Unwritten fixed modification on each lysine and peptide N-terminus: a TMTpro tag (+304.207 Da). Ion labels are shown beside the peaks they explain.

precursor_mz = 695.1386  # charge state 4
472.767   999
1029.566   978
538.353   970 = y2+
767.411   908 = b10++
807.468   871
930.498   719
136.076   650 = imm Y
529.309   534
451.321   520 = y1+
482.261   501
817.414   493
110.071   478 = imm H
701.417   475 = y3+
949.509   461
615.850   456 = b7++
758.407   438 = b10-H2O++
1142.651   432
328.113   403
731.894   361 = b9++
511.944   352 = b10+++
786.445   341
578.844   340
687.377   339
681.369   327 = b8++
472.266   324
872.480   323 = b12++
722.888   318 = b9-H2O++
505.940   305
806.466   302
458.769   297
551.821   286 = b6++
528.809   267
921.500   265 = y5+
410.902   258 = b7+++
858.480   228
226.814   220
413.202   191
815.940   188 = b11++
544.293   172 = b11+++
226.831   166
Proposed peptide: RLVEYHQMTAPLIGYYSK
Est. probability: 0.99
Modifications: only the fixed ones; Elemental formula: C116[13C]14H203N27[15N]4O33S; Calculated monoisotopic mass: 2776.5231 Da; Precursor mass error: +0.8 ppm; Matched intensity: 44%; Bond coverage: 11 of 17; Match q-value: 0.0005; Observed mass: 2776.525 Da; Order not fixed by the main ion series: R1-H6, G14-Y15
Another precursor seems to contribute: LFGGQHLVIAQQSLDR [z=3] - b5+ 807.468, y7+ 817.414, y8+ 930.498, y9+ 1029.566, y10+ 1142.651

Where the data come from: The sample was digested using trypsin. MS/MS acquired on Orbitrap Fusion Lumos.